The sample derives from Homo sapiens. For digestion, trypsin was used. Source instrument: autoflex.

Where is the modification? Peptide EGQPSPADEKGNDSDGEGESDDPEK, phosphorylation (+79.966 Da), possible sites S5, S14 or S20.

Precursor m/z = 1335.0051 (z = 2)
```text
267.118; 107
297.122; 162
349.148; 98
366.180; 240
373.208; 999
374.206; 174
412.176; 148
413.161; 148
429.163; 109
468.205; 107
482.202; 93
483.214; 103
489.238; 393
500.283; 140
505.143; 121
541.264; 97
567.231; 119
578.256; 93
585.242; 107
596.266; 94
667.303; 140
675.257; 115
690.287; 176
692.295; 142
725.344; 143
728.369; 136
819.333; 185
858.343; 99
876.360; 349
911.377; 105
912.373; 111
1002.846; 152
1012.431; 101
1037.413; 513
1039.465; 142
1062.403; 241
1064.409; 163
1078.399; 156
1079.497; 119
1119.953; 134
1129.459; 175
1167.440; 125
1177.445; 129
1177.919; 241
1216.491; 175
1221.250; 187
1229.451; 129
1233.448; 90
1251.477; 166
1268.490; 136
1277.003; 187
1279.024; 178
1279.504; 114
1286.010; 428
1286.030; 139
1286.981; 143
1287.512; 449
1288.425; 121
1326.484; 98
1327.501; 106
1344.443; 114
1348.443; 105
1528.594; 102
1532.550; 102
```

Modification at S14 explains y7 at 819.333, y8 at 876.360 and y10 at 1062.403; modification at S20 does not. Ion evidence (b7 at 667.303, b10 at 1039.465 and y12 at 1344.443) fits S14, not S5. The modification lies on S14, hence EGQPSPADEKGNDS[+79.9663]DGEGESDDPEK.

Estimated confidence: secure
Fragment annotation:
y3	373.208
y6	690.287
y7	819.333
y8	876.360
y10	1062.403
y11	1177.445
y12	1344.443
y22^2	1177.919
b4	412.176
b6	596.266
b7	667.303
b9	911.377
b10	1039.465
y5-H2O	585.242
y8-H2O	858.343
y15-H3PO4	1532.550
y23-NH3^2	1233.448
b3-H2O	297.122
b6-H2O	578.256
prec-H3PO4^2	1286.010
prec-NH3^2	1326.484
internal PSPAD	468.205
internal PADEK	541.264
b9+i	912.373